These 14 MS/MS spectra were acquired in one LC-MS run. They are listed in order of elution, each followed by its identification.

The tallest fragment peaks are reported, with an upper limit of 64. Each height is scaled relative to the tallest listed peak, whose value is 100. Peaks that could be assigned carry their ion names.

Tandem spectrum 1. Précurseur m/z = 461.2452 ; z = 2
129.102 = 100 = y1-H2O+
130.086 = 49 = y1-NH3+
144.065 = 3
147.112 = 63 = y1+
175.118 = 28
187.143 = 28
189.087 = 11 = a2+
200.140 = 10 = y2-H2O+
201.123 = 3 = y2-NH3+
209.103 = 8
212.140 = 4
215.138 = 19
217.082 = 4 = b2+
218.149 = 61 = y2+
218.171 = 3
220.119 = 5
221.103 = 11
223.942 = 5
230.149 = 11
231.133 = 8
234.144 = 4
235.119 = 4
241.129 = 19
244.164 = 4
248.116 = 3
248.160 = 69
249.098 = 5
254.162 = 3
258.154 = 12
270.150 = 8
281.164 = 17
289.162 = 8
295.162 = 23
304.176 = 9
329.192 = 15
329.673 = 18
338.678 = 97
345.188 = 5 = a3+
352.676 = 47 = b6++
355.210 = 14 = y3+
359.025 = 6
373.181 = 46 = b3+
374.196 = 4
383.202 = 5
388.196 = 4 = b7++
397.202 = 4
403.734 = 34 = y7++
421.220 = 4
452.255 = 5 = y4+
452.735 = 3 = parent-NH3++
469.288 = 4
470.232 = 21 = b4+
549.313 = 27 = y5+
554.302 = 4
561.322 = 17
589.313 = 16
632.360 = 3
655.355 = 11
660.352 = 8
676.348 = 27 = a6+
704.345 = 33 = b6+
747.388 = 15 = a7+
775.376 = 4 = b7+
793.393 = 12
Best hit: DTRPPHAK, firm, 99%
Chemical formula: C39H64N14O12
Precursor error: -7.6 ppm

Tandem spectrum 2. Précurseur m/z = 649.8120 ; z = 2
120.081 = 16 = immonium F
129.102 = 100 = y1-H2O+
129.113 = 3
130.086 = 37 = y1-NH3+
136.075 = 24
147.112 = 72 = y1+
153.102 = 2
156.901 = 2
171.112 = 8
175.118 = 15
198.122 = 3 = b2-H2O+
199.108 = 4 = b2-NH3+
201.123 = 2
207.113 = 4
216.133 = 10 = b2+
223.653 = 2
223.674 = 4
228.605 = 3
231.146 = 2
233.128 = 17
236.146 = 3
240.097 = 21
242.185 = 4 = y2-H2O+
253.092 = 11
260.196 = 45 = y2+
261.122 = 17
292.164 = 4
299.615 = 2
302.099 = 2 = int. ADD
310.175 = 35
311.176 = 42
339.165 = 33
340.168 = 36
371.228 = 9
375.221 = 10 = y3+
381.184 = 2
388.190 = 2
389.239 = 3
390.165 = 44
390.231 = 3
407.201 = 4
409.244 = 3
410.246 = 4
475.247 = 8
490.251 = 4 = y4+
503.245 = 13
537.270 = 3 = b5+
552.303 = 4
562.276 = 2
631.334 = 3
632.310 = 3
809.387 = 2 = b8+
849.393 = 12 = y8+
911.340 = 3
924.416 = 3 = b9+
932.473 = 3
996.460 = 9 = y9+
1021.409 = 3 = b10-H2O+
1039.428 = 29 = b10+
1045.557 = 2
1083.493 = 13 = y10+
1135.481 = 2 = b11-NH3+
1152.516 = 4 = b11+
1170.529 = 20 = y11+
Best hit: KSSFSNSADDIK, firm, 99%
Chemical formula: C54H87N15O22
Precursor error: -4.3 ppm

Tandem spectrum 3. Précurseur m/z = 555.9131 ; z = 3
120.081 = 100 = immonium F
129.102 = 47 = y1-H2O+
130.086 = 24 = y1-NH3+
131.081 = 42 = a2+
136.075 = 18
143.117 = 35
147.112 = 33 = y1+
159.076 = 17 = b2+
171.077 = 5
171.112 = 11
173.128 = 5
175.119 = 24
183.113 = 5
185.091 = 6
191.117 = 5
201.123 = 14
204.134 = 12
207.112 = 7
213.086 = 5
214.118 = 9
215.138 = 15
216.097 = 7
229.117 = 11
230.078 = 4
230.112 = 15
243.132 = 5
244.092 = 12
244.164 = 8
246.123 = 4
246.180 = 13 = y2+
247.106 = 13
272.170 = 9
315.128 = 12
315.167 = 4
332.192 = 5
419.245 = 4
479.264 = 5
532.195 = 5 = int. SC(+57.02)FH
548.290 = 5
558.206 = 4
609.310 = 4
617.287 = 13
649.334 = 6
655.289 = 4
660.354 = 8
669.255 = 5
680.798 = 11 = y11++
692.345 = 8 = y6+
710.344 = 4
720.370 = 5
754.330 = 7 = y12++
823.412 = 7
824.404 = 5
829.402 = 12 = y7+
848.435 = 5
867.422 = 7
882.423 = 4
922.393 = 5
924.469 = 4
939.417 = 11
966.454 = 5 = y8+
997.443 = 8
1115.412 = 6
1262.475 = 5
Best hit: SAFSC(+57.02)FHHSTEEVK, firm, 99%
Chemical formula: C72H104N20O24S
Precursor error: -4.7 ppm

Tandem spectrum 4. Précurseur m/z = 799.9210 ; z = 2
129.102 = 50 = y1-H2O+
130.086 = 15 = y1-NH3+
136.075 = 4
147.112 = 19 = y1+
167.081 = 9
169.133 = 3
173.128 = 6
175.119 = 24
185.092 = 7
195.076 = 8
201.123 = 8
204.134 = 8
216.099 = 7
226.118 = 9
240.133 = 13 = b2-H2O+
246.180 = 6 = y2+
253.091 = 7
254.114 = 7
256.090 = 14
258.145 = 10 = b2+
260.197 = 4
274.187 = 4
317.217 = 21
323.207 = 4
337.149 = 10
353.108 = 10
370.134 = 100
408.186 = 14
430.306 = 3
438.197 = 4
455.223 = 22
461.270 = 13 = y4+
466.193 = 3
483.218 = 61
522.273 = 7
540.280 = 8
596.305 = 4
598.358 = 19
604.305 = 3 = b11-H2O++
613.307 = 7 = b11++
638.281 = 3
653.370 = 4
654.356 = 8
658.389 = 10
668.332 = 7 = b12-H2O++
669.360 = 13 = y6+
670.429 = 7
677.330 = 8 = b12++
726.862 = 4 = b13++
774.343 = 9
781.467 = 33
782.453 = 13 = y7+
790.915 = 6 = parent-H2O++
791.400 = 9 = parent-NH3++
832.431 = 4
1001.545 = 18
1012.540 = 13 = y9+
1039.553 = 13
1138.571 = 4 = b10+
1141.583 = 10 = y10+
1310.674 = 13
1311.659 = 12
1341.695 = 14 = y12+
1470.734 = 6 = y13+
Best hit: KESLETEIAHSQVK, firm, 99%
Chemical formula: C68H115N19O25
Precursor error: -2.3 ppm

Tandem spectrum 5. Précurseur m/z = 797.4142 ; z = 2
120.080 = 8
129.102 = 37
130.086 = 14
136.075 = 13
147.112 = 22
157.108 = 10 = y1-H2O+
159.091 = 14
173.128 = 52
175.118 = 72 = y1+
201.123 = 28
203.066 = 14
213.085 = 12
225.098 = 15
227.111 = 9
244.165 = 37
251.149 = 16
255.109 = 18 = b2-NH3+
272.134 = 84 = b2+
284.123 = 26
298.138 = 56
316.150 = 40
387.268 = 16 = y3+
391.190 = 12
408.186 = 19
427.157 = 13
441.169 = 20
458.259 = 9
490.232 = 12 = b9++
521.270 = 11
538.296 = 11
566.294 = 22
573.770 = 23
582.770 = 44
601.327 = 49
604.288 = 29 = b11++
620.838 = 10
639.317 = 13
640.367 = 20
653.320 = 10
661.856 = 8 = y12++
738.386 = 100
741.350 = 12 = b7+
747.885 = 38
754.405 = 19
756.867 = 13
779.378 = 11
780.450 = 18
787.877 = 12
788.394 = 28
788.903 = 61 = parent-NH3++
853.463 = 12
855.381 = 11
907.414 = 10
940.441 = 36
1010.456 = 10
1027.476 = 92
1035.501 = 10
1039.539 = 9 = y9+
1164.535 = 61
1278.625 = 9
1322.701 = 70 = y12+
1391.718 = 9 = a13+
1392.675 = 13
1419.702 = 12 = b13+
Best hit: RDPSVGEHTVEVLR, good, 90%
Chemical formula: C67H112N22O23
Precursor error: -8.3 ppm

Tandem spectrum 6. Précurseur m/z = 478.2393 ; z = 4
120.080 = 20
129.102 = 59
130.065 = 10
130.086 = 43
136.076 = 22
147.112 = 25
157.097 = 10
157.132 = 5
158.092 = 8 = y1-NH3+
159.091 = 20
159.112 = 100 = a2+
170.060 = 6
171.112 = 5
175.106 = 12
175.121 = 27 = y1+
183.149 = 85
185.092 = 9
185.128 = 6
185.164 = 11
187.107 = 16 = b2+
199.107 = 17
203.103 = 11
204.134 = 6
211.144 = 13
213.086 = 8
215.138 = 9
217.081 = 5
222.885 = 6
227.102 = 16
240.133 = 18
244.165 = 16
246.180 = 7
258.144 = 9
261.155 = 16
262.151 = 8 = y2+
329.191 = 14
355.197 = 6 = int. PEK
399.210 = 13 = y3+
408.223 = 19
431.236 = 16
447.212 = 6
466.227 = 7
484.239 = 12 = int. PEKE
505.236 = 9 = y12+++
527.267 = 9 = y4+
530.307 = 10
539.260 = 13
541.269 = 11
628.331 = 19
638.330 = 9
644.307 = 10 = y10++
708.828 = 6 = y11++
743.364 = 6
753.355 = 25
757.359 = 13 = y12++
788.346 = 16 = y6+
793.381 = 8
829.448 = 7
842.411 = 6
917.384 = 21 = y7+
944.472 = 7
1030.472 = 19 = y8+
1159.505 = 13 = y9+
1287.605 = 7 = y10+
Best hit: SVPIPEKEIEC(+57.02)TQHSR, firm, 99%
Chemical formula: C80H132N24O28S
Precursor error: -4.3 ppm
Likely interfering peptide: TTDVMFGGK/2 at m/z 478.23, with y1+ 147.112, b2+ 203.103, y2+ 204.134, y3+ 261.155, y4+ 408.223, y5+ 539.260, y6+ 638.330, y7+ 753.355

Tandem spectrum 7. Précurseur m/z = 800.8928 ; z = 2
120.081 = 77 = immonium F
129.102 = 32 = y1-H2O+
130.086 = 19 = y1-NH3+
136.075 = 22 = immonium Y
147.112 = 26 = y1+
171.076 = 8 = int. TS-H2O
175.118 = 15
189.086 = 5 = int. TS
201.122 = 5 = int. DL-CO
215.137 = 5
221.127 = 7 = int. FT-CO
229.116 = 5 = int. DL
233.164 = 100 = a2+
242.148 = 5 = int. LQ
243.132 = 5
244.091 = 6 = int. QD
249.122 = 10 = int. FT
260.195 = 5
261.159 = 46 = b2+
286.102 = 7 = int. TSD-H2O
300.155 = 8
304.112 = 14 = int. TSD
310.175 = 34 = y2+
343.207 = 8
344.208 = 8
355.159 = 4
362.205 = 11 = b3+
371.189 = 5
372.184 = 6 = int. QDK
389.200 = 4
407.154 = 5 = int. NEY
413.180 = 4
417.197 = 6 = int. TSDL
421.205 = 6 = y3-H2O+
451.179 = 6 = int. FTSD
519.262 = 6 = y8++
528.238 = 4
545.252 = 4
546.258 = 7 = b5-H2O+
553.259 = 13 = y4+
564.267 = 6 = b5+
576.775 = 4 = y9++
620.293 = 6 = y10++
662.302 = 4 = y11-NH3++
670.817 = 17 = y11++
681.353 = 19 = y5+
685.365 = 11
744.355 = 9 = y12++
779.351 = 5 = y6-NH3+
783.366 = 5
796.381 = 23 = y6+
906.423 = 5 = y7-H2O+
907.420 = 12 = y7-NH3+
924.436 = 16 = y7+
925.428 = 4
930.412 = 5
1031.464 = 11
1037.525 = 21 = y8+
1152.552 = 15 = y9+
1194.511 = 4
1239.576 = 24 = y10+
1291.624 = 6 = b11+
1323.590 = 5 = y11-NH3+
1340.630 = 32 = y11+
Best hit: LFTSDLQDKNEYK, firm, 99%
Chemical formula: C71H109N17O25
Precursor error: -4.4 ppm

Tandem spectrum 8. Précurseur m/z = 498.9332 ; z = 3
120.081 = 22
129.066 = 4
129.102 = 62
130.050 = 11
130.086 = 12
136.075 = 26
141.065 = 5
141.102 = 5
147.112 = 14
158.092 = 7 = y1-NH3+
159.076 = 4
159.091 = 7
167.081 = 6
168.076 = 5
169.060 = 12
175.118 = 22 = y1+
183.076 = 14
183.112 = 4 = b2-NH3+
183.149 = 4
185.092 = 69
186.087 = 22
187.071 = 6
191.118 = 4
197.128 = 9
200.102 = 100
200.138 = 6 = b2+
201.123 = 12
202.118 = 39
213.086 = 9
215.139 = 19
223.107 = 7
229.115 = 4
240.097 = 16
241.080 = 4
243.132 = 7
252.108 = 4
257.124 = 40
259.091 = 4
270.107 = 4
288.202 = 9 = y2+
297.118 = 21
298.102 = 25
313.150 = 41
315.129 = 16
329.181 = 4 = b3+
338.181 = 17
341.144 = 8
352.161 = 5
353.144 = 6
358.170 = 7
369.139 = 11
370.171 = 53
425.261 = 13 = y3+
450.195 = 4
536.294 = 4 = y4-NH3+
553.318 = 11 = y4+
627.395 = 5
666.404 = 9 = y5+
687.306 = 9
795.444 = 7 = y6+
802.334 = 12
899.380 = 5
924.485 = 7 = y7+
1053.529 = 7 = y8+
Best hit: AKELEEELQHLR, good, 90%
Chemical formula: C64H107N19O22
Precursor error: -4.0 ppm

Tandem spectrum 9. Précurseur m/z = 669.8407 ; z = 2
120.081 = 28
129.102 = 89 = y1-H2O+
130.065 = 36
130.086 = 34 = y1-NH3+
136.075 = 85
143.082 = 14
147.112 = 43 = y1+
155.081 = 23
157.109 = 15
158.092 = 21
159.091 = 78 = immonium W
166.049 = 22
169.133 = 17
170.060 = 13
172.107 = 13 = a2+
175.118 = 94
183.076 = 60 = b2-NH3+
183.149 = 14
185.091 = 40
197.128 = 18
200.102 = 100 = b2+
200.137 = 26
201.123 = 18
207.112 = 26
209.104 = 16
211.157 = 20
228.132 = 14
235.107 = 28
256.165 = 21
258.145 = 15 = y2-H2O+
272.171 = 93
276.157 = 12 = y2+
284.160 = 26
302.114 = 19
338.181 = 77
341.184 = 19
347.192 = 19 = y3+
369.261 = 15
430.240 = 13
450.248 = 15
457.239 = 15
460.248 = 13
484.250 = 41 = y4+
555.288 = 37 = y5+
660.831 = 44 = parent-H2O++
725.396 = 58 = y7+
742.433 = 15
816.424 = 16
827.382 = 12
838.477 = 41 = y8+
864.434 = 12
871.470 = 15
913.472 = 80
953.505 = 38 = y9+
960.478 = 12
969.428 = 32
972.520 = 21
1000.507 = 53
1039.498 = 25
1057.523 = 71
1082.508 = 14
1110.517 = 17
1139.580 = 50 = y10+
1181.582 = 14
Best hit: AQWDIGIAHAEK, firm, 99%
Chemical formula: C60H91N17O18
Precursor error: -4.4 ppm

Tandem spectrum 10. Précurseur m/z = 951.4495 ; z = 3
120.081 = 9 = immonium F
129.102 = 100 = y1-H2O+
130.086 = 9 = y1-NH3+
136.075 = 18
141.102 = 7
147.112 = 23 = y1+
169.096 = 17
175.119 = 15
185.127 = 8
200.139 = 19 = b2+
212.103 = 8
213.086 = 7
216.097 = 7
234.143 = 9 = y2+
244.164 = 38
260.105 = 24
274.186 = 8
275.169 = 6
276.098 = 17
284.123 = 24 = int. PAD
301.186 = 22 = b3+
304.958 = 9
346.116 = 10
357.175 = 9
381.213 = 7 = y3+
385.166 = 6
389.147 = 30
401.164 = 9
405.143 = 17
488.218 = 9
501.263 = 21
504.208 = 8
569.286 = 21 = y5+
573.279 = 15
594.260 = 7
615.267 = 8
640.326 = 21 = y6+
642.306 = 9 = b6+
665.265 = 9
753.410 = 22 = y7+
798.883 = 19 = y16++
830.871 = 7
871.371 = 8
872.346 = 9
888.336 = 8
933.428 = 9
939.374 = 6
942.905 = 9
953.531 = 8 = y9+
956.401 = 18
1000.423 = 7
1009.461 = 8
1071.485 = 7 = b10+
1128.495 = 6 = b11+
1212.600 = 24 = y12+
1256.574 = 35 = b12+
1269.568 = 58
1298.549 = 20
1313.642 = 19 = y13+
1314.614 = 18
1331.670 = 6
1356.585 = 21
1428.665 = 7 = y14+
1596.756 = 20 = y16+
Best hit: KATPEDKGEDGQPADTGSDSILASTFSK, firm, 99%
Chemical formula: C119H190N32O49
Precursor error: -3.2 ppm

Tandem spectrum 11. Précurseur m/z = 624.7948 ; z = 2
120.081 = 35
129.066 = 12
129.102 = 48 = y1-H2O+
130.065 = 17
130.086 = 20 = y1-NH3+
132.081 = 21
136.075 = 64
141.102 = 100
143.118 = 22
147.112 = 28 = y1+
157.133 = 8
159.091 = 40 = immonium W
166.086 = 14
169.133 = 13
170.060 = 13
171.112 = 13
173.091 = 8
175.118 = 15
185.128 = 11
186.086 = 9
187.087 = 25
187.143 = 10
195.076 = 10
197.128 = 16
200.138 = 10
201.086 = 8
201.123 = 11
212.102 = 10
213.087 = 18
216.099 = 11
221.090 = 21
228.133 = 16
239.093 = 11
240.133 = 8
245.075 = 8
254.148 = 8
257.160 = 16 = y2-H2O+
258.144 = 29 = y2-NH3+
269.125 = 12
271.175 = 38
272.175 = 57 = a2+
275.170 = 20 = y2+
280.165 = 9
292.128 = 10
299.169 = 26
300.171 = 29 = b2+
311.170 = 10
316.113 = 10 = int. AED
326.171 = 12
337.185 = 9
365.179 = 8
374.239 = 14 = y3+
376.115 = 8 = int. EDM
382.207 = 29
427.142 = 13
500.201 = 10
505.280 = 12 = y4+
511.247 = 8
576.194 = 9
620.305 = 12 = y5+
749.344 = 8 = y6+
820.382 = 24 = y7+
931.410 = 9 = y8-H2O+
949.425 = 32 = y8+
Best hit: LWEAEDMVQK, firm, 99%
Chemical formula: C55H85N13O18S
Precursor error: -8.5 ppm

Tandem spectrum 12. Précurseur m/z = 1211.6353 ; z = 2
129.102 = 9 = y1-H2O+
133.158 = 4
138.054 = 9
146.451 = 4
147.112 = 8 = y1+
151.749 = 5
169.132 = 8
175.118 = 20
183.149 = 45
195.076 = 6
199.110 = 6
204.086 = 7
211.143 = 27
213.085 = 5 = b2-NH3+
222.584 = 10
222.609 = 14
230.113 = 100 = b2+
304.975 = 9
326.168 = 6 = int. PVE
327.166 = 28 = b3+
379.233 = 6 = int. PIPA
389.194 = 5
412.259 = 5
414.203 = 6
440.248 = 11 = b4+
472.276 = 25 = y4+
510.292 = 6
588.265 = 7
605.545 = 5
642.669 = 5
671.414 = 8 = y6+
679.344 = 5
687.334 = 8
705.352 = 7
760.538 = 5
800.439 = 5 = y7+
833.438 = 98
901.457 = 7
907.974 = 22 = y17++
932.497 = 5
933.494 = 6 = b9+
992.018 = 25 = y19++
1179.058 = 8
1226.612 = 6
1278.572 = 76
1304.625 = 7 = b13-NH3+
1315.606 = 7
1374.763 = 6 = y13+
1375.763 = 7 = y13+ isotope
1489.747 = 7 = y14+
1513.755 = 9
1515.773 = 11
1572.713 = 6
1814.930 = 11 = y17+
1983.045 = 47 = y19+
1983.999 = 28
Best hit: TQPIPAPVEDSVSSTIEAKPDLK, good, 90%
Chemical formula: C106H176N26O38
Precursor error: -3.2 ppm

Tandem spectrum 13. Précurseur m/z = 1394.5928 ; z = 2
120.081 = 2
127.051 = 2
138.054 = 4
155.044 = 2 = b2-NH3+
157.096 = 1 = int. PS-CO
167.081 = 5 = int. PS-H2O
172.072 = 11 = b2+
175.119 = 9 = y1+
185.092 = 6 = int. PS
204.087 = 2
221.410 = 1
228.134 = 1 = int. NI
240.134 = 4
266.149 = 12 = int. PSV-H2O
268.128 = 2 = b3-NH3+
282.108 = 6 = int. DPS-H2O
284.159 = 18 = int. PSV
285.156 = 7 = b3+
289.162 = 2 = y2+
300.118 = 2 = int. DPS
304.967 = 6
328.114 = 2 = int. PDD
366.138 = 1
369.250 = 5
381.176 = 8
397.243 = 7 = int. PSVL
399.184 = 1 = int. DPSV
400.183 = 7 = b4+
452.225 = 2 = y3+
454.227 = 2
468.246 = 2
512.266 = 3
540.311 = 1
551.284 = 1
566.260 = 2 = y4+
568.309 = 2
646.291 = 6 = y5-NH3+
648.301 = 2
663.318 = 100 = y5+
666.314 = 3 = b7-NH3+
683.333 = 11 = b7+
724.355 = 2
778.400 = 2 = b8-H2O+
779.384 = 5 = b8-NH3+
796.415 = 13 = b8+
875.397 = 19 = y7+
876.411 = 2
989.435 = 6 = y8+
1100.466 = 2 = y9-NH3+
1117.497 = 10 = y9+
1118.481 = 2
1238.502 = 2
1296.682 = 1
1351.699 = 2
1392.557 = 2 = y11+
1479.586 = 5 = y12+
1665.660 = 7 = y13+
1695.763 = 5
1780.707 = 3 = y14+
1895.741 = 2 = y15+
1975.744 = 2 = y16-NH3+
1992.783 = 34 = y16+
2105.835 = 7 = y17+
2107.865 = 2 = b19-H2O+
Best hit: GNIDPSVLPDDWSC(+57.02)DQNPDPNYNR, firm, 99%
Chemical formula: C117H170N34O44S
Precursor error: -4.3 ppm

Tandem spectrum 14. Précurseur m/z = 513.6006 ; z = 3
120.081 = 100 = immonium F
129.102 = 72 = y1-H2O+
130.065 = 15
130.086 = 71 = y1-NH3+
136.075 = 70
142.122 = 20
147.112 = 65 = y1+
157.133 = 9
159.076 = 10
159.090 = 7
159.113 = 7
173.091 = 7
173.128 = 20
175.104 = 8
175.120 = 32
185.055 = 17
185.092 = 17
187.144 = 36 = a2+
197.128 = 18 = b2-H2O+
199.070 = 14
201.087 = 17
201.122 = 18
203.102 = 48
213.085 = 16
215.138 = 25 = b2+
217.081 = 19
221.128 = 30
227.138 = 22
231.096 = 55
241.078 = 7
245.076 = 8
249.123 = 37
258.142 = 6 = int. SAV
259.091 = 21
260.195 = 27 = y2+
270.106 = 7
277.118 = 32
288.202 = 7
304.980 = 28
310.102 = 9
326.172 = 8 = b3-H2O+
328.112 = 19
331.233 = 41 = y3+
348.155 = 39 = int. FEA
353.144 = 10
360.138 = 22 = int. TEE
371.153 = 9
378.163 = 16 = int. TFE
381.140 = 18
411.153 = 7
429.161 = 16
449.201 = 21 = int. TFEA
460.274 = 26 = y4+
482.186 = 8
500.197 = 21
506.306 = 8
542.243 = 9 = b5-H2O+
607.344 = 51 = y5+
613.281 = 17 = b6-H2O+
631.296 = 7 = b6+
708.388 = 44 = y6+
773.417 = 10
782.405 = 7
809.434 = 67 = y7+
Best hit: ITEESAVTTFEALK, firm, 99%
Chemical formula: C68H111N15O25
Precursor error: -4.9 ppm

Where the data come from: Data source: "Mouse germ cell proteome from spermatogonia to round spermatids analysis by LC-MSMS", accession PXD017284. Species sampled: Mus musculus. Sample conditions: material: male germ cells; fraction: fraction 1. Digested with trypsin. The fragmentation method was HCD, and the measurements were made on Q Exactive HF.